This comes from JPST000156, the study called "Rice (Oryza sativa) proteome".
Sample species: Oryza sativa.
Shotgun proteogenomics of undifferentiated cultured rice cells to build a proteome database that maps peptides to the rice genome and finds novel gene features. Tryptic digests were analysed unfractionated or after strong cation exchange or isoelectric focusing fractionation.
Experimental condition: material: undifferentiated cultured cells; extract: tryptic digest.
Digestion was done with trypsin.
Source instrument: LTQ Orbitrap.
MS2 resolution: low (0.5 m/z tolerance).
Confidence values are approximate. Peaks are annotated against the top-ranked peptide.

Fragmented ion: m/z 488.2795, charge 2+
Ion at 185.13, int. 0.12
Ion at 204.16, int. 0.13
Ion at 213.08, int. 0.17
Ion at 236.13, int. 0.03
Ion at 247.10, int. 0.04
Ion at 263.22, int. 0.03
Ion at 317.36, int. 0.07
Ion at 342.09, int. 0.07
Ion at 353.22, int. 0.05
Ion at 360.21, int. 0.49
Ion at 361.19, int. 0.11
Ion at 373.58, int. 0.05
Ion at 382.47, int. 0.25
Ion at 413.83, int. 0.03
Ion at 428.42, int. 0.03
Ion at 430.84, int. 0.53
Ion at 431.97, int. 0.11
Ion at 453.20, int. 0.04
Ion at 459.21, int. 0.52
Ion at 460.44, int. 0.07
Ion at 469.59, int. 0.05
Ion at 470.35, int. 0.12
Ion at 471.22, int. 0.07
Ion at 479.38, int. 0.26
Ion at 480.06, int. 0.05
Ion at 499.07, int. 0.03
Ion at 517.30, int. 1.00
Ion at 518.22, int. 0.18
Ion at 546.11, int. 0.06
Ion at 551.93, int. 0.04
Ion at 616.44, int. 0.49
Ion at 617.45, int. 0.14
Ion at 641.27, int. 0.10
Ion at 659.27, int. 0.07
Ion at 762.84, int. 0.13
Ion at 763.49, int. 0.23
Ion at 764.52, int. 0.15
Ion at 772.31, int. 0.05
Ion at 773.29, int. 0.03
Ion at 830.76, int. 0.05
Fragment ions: 204.16 is y2 +GK; 317.36 is y3 +L; 517.30 is y5 +SL; 616.44 is y6 +V; 763.49 is y7 +F; 382.47 is y7++; 430.84 is y8++ +P; 213.08 is b2 +DP; 360.21 is b3 +F; 459.21 is b4 +V; 659.27 is b6 +SL; 772.31 is b7 +L; 342.09 is b3-H2O; 641.27 is b6-H2O; 185.13 is a2; 479.38 is prec-H2O++; 361.19 is b3 13C; 518.22 is y5 13C; 617.45 is y6 13C; 773.29 is b7 13C
Peptide: DPFVSLLGK
Reliability: 99%
Calculated mass: 974.5437 Da | Matched intensity: 80% | Cleavages seen: 6 of 8 | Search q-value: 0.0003